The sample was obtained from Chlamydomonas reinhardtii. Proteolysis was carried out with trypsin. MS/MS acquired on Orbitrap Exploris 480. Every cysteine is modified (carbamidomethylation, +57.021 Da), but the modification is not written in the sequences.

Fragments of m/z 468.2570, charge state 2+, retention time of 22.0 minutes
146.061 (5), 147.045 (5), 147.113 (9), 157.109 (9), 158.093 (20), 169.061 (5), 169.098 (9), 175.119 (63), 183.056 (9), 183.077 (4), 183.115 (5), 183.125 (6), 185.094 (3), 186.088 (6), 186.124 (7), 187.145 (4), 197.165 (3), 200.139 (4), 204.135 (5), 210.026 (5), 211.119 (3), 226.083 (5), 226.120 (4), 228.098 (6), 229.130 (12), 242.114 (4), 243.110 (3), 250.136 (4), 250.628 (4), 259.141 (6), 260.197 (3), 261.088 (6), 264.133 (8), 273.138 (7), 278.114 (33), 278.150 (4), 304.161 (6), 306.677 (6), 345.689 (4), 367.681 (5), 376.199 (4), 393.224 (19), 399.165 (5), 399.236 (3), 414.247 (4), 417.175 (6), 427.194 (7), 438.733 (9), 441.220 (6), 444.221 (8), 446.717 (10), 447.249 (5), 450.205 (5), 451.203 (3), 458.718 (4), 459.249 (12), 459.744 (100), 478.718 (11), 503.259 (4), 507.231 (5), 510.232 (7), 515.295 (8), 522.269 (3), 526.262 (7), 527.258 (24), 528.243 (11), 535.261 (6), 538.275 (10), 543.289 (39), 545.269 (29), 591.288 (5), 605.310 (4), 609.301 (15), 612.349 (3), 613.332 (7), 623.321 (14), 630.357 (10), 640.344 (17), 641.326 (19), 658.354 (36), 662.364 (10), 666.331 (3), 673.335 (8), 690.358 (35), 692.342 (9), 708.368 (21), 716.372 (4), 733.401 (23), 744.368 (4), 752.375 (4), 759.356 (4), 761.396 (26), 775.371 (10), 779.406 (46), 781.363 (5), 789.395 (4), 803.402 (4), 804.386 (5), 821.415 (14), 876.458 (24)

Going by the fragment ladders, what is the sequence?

The precursor appears at m/z 468.2570 with charge 2+; its neutral mass is 934.499 Da.

Here is the y series, read from the C-terminus and starting from water plus a proton (19.018):
y1 175.119: +156.101 = R
y3 393.224: +218.105 = a gap that may be A + F (this step gives no order)
y4 522.269: +129.045 = E
y5 609.301: +87.032 = S
y6 708.368: +99.067 = V
y7 779.406: +71.038 = A
Remainder from the last y ion to MH+: 156.10 = R

b-ion ladder, read starting at the N-terminus, from a single proton (1.007):
b? 414.247: +413.240 = a gap, left open
b? 543.289: +129.042 = E
b? 690.358: +147.069 = F
b? 761.396: +71.038 = A
Remainder from the last b ion to MH+ minus water: 156.10 = R

The matching peptide is RAVSEFAR; 934.498 Da is its calculated mass.

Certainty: 0.99
Explained peaks: 157.109 is y1-H2O | 158.093 is y1-NH3 | 175.119 is y1 | 211.119 is b2-NH3 | 229.130 is y2-NH3 | 376.199 is y3-NH3 | 393.224 is y3 | 414.247 is b4 | 459.249 is precursor-H2O++ | 459.744 is precursor-NH3++ | 515.295 is a5 | 522.269 is y4 | 526.262 is b5-NH3 | 543.289 is b5 | 591.288 is y5-H2O | 609.301 is y5 | 662.364 is a6 | 673.335 is b6-NH3 | 690.358 is b6 | 708.368 is y6 | 733.401 is a7 | 744.368 is b7-NH3 | 761.396 is b7 | 779.406 is y7